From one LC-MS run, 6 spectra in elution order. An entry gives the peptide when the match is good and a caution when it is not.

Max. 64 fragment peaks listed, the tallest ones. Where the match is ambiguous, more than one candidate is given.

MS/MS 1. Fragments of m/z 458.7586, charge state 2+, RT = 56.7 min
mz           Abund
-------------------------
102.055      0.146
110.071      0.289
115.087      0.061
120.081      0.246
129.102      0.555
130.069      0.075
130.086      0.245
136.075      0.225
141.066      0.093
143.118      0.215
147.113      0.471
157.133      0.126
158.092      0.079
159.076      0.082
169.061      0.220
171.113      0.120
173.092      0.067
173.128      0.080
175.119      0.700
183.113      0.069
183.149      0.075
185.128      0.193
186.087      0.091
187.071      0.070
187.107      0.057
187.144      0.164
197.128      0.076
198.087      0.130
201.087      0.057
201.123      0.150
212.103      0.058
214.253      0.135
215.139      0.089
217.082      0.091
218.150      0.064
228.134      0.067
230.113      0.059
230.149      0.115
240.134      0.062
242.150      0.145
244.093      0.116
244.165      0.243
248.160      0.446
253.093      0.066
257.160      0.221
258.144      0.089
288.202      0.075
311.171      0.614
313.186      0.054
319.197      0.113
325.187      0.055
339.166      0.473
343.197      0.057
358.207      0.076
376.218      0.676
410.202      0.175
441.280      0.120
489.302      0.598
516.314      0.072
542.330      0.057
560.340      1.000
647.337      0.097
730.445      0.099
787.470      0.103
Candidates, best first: {"EGGLALGATK": "99%"}
Precursor mass error: +0.1 ppm; Share of listed intensity explained: 59%; Neutral mass: 915.503 Da
Fragment assignments: y6 at 560.340 | y4 at 376.218 | y5 at 489.302 | y1-H2O at 129.102 | b4-H2O at 339.166 | y1 at 147.113 | y2 at 248.160 | y1-NH3 at 130.086 | b2-H2O at 169.061 | GL-CO internal at 143.118 | LA internal at 185.128 | b5-H2O at 410.202 | a1 at 102.055 | GLA internal at 242.150 | LA-CO internal at 157.133 | GL internal at 171.113 | b3 at 244.093 | y2-H2O at 230.149 | y3 at 319.197 | y9 at 787.470 | y8 at 730.445 | a2 at 159.076 | y4-H2O at 358.207 | b2 at 187.071 | GGL internal at 228.134 | AT internal at 173.092 | GAT internal at 230.113 | GAT-H2O internal at 212.103 | y6-H2O at 542.330 | LGAT internal at 343.197 | ALGA internal at 313.186

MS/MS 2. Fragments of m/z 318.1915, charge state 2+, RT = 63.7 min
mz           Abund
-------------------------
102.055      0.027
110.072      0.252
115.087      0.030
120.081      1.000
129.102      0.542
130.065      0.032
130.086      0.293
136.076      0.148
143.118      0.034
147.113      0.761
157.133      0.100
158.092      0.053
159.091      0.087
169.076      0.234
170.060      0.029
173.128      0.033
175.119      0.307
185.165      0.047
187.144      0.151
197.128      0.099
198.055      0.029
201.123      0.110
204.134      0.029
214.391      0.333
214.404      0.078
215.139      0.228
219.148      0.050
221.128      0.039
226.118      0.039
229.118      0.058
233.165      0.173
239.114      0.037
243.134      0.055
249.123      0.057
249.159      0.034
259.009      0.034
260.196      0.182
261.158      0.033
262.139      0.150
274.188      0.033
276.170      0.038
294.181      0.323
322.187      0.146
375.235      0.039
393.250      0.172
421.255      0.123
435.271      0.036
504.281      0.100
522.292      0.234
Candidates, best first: unidentified
Neutral mass: 634.368 Da

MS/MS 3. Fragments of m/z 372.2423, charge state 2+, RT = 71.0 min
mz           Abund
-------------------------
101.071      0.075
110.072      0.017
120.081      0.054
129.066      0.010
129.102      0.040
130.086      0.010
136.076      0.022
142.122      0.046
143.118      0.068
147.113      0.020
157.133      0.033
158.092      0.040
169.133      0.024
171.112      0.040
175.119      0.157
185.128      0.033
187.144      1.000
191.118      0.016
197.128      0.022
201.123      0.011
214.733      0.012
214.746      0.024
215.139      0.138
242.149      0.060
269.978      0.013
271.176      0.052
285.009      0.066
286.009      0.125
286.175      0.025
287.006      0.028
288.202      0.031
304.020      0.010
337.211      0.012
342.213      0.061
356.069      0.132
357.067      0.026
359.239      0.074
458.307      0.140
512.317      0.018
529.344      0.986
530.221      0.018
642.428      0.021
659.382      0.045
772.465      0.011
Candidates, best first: {"TIAVALR": "95%"}
Precursor mass error: -0.1 ppm; Share of listed intensity explained: 78%; Neutral mass: 742.470 Da
Fragment assignments: a2 at 187.144 | y5 at 529.344 | y1 at 175.119 | y4 at 458.307 | b2 at 215.139 | y3 at 359.239 | AV-CO internal at 143.118 | y3-NH3 at 342.213 | AVA internal at 242.149 | y2-NH3 at 271.176 | AV internal at 171.112 | y1-NH3 at 158.092 | IA internal at 185.128 | IA-CO internal at 157.133 | y2 at 288.202 | b3 at 286.175 | b2-H2O at 197.128 | y6 at 642.428 | y5-NH3 at 512.317

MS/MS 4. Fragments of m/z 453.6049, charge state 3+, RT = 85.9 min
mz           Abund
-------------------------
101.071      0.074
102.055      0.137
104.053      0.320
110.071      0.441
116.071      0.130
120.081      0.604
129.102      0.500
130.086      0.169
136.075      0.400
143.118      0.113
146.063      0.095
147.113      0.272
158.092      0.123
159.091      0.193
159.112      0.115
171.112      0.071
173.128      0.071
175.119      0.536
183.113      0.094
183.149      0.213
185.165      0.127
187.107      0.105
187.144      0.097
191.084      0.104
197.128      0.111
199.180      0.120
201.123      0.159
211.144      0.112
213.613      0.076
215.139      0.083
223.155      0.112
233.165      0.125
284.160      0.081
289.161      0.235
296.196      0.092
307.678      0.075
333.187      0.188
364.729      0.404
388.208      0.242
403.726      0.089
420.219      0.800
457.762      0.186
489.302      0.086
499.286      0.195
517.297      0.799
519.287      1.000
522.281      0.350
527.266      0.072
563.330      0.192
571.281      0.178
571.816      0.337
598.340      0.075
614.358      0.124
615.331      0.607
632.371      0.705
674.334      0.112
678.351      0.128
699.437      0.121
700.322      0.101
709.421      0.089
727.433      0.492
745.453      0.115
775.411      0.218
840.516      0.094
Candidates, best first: {"KTSSIPIIVSSAR": "99%"}
Precursor mass error: -0.0 ppm; Share of listed intensity explained: 37%; Neutral mass: 1357.793 Da
Fragment assignments: y5 at 519.287 | y4 at 420.219 | b5 at 517.297 | y6 at 632.371 | y1 at 175.119 | b7 at 727.433 | b5-H2O at 499.286 | y3 at 333.187 | y1-NH3 at 158.092 | a7 at 699.437 | y7 at 745.453 | b8 at 840.516 | b7-H2O at 709.421 | a5 at 489.302 | b6++ at 307.678

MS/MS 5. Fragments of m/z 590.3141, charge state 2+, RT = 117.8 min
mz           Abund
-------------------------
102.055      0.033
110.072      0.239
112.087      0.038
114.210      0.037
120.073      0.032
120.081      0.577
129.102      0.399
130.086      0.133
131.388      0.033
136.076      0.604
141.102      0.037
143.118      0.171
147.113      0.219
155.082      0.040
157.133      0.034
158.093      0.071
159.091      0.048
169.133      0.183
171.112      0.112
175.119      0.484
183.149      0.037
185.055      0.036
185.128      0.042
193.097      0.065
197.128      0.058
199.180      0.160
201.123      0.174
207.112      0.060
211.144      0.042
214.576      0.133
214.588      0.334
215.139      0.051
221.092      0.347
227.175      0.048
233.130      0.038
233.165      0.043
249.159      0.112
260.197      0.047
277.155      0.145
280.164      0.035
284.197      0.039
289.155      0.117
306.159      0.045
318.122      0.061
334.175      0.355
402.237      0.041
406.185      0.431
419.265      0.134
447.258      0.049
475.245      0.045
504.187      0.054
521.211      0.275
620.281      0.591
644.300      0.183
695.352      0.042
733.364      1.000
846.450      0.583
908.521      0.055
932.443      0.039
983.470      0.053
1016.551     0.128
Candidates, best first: {"YGIILVDAC(cam)R": "99%"}
Precursor mass error: +1.6 ppm; Share of listed intensity explained: 59%; Neutral mass: 1178.614 Da
Fragment assignments: y6 at 733.364 | imm Y at 136.076 | y5 at 620.281 | y7 at 846.450 | y1 at 175.119 | y3 at 406.185 | b3 at 334.175 | b2 at 221.092 | y4 at 521.211 | GI-CO internal at 143.118 | II-CO internal at 199.180 | a4 at 419.265 | y9 at 1016.551 | GI internal at 171.112 | y1-NH3 at 158.093 | a2 at 193.097 | y2-NH3 at 318.122 | y4-NH3 at 504.187 | b4 at 447.258 | II internal at 227.175 | GII internal at 284.197 | imm R-NH3 at 112.087

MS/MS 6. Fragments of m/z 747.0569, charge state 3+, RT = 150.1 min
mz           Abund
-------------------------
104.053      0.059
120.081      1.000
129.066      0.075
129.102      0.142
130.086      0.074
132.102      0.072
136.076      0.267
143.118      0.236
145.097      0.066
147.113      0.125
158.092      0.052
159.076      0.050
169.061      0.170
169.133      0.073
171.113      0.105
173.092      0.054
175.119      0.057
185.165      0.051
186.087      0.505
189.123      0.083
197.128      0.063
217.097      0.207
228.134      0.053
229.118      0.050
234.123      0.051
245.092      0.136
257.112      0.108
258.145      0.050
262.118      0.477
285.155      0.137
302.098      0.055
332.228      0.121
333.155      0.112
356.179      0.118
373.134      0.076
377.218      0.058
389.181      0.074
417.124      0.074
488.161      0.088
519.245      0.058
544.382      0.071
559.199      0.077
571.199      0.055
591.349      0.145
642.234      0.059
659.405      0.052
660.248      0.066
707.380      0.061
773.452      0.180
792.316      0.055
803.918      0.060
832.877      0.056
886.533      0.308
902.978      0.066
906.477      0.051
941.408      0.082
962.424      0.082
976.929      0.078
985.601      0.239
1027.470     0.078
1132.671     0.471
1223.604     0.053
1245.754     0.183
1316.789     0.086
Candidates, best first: no peptide assigned
Neutral mass: 2238.149 Da

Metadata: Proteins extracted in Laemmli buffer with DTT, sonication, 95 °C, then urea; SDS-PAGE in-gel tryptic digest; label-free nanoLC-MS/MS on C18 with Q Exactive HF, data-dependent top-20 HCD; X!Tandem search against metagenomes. Conditions of this sample: organism: microbial mat metagenome (Epsilon- and Gammaproteobacteria); material: filamentous microbial biofilm; setting: shallow-water marine gas vent, about 3 m depth; extract: total protein, Laemmli buffer and urea, in-gel trypsin digest; method: label-free nanoLC-MS/MS, C18, Q Exactive HF, data-dependent acquisition. Proteolysis was carried out with trypsin.